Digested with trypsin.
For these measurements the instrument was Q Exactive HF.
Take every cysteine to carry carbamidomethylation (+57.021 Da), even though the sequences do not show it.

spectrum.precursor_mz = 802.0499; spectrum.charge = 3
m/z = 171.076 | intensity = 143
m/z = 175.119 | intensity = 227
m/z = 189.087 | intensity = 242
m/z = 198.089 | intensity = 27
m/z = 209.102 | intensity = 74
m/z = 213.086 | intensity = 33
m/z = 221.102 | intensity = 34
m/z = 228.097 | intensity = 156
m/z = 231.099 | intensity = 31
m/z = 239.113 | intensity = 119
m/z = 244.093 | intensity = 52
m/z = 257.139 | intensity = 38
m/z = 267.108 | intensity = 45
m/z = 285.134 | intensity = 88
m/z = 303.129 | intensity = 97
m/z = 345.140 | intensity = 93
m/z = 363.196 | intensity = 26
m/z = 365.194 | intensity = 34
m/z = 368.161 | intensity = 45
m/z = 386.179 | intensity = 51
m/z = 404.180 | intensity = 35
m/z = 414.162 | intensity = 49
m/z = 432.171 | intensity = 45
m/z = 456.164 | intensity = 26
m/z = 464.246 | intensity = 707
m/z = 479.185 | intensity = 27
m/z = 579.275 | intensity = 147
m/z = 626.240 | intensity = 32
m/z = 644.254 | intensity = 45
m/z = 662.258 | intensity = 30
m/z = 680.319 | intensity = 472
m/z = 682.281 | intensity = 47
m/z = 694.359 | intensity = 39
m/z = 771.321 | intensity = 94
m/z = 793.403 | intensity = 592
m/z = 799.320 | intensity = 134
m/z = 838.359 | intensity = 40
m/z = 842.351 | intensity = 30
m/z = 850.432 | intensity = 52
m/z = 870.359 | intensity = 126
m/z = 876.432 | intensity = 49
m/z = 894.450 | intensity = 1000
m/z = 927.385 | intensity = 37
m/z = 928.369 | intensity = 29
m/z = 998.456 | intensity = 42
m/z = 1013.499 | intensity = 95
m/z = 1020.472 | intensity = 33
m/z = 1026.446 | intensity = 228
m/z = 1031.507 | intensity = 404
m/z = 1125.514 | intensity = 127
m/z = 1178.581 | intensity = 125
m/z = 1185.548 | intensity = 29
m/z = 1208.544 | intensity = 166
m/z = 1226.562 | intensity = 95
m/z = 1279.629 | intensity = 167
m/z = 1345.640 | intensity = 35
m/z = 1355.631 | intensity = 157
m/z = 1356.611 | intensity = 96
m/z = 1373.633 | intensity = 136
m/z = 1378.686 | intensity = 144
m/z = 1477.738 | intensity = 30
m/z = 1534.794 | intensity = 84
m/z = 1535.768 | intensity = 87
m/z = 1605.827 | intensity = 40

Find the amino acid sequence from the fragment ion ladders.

Precursor record: m/z 802.0499 | charge 3+ | neutral mass 2403.128 Da.

Starting from water plus a proton (19.018), the y series reads from the C-terminus:
y1 175.119: +156.101 = R
y3 363.196: +188.077 = a gap that fits G + M, or S + T (order open)
y4 464.246: +101.050 = T
y5 579.275: +115.029 = D
y6 680.319: +101.044 = T
y7 793.403: +113.084 = L/I
y8 894.450: +101.047 = T
y9 1031.507: +137.057 = H
y10 1178.581: +147.074 = F
y11 1279.629: +101.048 = T
y12 1378.686: +99.057 = V
y13 1477.738: +99.052 = V
Remaining mass between the last y ion and MH+: 926.40 = a stretch of undetermined residues

b series (read from the N-terminus; start 1.007, a proton):
b2 189.087: +188.080 = a gap that fits G + M, or S + T (order open)
b ion 303.129: +114.042 = perhaps N, or G + G
b ion 432.171: +129.042 = E
b ion 662.258: +230.087 = a gap that fits E + T (order open)
b ion 799.320: +137.062 = H
b ion 870.359: +71.039 = A
b ion 927.385: +57.026 = G
b ion 1026.446: +99.061 = V
b ion 1125.514: +99.068 = V
b ion 1226.562: +101.048 = T
b ion 1373.633: +147.071 = F

So far the sequence reads <188.080><114.042>E<230.087>HAGVVTFHTLTDT<188.077>R, with masses in place of the unread parts. Each L may be isoleucine.

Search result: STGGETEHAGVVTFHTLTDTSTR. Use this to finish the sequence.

188.080 Da is ST, whose residues add up to 188.080.
114.042 Da is GG, whose residues add up to 114.043.
230.087 Da is TE, whose residues add up to 230.090.
188.077 Da is ST, whose residues add up to 188.080.
The peptide's calculated mass is 2403.130 Da.

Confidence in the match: confident
Assigned peaks: b2-H2O 171.076, y1 175.119, b2 189.087, int. HA 209.102, int. ET-H2O 213.086, int. HT-H2O 221.102, b3-H2O 228.097, int. ET 231.099, int. HT 239.113, int. GGE 244.093, int. FH-CO 257.139, int. EH 267.108, int. FH 285.134, b4 303.129, int. TGGE 345.140, y3 363.196, int. HAGV 365.194, int. TFH 386.179, a5 404.180, b5-H2O 414.162, b5 432.171, y4 464.246, y5 579.275, b7-H2O 644.254, b7 662.258, y6 680.319, a8 771.321, y7 793.403, b8 799.320, b9 870.359, y8-H2O 876.432, y8 894.450, b10 927.385, a11 998.456, y9-H2O 1013.499, b11 1026.446, y9 1031.507, b12 1125.514, y10 1178.581, b13-H2O 1208.544, b13 1226.562, y11 1279.629, a14 1345.640, b14-H2O 1355.631, b14 1373.633, y12 1378.686, y13 1477.738, y14 1534.794, y15 1605.827